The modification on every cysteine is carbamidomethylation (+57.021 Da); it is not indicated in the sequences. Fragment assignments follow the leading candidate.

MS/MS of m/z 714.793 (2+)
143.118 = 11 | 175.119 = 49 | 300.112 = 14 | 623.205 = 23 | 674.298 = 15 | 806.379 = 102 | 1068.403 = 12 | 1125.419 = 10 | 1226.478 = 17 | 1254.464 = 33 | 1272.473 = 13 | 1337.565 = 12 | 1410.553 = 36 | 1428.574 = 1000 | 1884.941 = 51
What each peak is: no ion series assigned
Candidate: unknown

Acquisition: Derived from Homo sapiens. Experimental condition: material: laser-microdissected glomeruli (FFPE kidney biopsy); clinical group: C3 glomerulonephritis. The proteins had been digested by trypsin.